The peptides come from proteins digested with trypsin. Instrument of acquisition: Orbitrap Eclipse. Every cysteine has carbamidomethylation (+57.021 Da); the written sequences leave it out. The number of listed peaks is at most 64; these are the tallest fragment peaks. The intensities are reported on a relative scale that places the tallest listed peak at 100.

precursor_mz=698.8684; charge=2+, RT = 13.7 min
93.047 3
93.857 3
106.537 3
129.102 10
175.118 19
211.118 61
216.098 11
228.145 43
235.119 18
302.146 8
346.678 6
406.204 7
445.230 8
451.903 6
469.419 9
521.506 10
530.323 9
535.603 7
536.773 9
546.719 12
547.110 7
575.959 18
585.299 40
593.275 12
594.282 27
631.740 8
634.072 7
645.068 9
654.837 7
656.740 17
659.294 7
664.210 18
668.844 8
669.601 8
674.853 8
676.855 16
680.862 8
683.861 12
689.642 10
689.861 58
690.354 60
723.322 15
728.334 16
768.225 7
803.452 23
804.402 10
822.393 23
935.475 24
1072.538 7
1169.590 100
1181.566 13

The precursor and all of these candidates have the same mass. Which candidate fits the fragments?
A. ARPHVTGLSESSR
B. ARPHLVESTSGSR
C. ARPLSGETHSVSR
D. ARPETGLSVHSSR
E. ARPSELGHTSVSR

It's B: ARPHLVESTSGSR.

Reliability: 0.99
Fragment assignments:
y11	1169.590
b2-NH3	211.118
precursor-NH3^2	690.354
precursor-H2O^2	689.861
b2	228.145
y11^2	585.299
y6	594.282
y9	935.475
b7	803.452
y8	822.393
y1	175.118
int PH	235.119
y7	723.322
y10^2	536.773
y3-NH3	302.146
b4-NH3	445.230
y4	406.204
y10	1072.538
y12-NH3^2	654.837